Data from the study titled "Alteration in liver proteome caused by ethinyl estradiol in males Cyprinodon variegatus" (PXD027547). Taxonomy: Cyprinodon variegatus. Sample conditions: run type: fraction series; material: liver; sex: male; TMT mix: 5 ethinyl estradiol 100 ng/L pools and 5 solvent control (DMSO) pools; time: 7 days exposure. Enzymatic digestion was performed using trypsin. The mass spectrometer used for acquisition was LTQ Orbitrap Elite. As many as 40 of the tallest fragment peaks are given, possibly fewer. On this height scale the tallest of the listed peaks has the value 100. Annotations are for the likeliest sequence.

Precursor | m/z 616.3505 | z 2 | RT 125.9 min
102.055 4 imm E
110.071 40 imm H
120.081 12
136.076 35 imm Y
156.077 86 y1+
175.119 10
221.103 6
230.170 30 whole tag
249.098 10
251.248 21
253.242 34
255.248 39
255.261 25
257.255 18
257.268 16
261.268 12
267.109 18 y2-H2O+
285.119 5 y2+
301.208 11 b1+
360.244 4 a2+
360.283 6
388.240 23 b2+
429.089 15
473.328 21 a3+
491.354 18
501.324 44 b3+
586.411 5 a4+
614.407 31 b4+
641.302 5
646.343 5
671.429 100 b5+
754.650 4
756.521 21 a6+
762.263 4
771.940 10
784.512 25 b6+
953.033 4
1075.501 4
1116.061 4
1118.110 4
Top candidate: [TMT6plex]-ASLLGLYEH
Confidence: confident, 99%
Modified residues: a TMT 6/10/11-plex tag on the N-terminus
Chemical formula: C54[13C]4H91N12[15N]O16
Monoisotopic mass: 1230.6811 Da
Precursor error: +4.3 ppm
Bond coverage: 8 of 8
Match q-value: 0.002
Specificity: one end was not made by the enzyme
Residues the ladder does not order: none